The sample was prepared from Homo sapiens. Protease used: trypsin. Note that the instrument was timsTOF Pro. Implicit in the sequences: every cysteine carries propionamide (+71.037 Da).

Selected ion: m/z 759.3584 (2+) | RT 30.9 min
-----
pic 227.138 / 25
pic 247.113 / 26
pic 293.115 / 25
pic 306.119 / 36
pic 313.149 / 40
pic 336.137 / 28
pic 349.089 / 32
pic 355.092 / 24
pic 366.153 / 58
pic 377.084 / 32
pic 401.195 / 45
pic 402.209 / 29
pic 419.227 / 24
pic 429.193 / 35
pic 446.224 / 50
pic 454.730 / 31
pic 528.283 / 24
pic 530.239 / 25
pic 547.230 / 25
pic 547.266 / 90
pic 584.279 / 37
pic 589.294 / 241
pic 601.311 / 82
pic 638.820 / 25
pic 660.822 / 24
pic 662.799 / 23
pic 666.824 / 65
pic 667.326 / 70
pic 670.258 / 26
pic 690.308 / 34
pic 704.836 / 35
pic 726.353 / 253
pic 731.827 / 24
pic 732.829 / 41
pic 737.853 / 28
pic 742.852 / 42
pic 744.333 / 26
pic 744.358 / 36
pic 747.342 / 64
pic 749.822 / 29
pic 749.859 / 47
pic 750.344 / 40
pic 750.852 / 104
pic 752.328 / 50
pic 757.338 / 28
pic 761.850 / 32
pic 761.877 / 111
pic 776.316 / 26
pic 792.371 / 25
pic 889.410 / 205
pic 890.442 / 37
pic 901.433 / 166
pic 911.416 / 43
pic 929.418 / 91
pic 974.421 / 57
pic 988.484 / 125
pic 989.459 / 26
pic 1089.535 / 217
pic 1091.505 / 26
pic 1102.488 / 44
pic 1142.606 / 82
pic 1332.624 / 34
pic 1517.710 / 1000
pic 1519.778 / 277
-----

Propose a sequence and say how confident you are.
1. GQGWTVYHPTSER | 0.99

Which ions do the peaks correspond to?
a4 at 401.195; b4 at 429.193; b5 at 530.239; y5 at 589.294; y11^2 at 666.824; y11^2+i at 667.326; y6 at 726.353; parent-H2O^2 at 750.344; parent-NH3^2 at 750.852; b7 at 792.371; y7 at 889.410; a8 at 901.433; b8-H2O at 911.416; b8 at 929.418; y8 at 988.484; y9 at 1089.535; y11 at 1332.624; parent at 1517.710